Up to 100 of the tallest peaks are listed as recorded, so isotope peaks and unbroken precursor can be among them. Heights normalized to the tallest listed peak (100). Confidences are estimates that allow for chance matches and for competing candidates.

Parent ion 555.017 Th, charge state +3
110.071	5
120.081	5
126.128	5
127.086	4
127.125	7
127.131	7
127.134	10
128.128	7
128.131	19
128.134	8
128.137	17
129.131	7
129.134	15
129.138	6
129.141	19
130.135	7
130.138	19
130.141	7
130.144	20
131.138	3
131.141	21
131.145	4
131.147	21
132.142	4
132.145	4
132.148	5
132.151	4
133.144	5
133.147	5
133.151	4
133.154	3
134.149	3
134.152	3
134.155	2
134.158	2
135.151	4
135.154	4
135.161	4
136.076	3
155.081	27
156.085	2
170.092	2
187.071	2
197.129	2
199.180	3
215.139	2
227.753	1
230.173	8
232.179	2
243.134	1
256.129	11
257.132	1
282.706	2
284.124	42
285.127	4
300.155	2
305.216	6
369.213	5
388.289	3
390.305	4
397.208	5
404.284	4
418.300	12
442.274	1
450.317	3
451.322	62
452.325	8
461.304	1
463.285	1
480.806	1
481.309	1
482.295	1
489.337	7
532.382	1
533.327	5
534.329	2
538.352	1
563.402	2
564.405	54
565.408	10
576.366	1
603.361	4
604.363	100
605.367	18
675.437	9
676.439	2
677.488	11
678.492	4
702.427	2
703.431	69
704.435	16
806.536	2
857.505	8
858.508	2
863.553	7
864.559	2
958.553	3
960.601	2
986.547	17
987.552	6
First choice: [TMTpro]-LADVPGEILK[TMTpro] - 99%
Modifications: a TMTpro tag on the N-terminus and a TMTpro tag on K10
Calculated mass: 1662.0213 Da
Explained intensity: 91%
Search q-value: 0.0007
From protein: DNA mismatch repair protein Msh3 (MSH3, P20585)
Residues: 1075-1084
Residues the ladder does not order: none
Explained peaks: 451.322 is y1; 564.405 is y2; 282.706 is y2++; 677.488 is y3; 806.536 is y4; 863.553 is y5; 960.601 is y6; 480.806 is y6++; 418.300 is b1; 489.337 is b2; 604.363 is b3; 703.431 is b4; 857.505 is b6; 986.547 is b7; 390.305 is a1; 576.366 is a3; 675.437 is a4; 958.553 is a7; 127.086 is int. PG-CO; 155.081 is int. PG; 187.071 is int. AD; 197.129 is int. VP; 215.139 is int. EI-CO; 243.134 is int. EI; 284.124 is int. PGE; 300.155 is int. GEI; 397.208 is int. PGEI; 305.216 is whole tag; 126.128 is reporter; 127.125 is reporter; 127.131 is reporter; 127.134 is reporter; 128.128 is reporter; 128.131 is reporter; 128.134 is reporter; 128.137 is reporter; 129.131 is reporter; 129.134 is reporter; 129.138 is reporter; 129.141 is reporter; 130.135 is reporter; 130.138 is reporter; 130.141 is reporter; 130.144 is reporter; 131.138 is reporter; 131.141 is reporter; 131.145 is reporter; 131.147 is reporter; 132.142 is reporter; 132.145 is reporter; 132.148 is reporter; 132.151 is reporter; 133.144 is reporter; 133.147 is reporter; 133.151 is reporter; 133.154 is reporter; 134.149 is reporter; 134.152 is reporter; 134.155 is reporter; 134.158 is reporter; 135.151 is reporter; 135.154 is reporter; 135.161 is reporter; 156.085 is int. PG M+1; 285.127 is int. PGE M+1; 452.325 is y1 M+1; 481.309 is y6++ M+1; 565.408 is y2 M+1; 605.367 is b3 M+1; 676.439 is a4 M+1; 678.492 is y3 M+1; 704.435 is b4 M+1; 858.508 is b6 M+1; 864.559 is y5 M+1; 987.552 is b7 M+1

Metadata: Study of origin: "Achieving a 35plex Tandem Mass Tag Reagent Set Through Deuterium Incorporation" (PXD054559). Species: Homo sapiens. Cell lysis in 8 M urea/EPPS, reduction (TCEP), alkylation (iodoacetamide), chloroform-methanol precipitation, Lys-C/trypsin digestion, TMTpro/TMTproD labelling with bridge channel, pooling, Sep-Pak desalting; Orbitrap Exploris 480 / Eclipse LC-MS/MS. Recorded for this sample: material: cells. The digest was prepared with trypsin. The spectra were recorded with HCD fragmentation.